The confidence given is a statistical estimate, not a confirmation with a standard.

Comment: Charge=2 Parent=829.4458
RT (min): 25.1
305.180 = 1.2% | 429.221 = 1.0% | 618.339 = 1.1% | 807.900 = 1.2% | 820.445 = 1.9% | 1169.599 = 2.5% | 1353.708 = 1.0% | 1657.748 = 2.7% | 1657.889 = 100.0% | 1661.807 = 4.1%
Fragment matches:
305.18: y3
429.22: b4
618.34: y6
820.45: parent-H2O(2+)
1169.60: b12
1353.71: b14
1657.89: parent
First choice: TGRNPATGATIEIAASK (confidence 0.90)
Elemental formula: C69H120N22O25 | Monoisotopic mass: 1656.8795 Da | Intensity explained: 93% | Cleavages seen: 4 of 16 | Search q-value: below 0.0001 | Protein match: DNA-binding protein HU (CCNA_02416, A0A0H3CAE3) | Residues: 60-76 | Residues the ladder does not order: T1-N4, P5-I11, I13-A14, A15-K17

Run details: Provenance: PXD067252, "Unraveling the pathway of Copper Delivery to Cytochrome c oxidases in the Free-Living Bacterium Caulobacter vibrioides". The analysed material came from Caulobacter vibrioides NA1000. The sample: strain: NA1000; material: whole cells. The peptides result from digestion with trypsin. Data acquired on timsTOF Pro.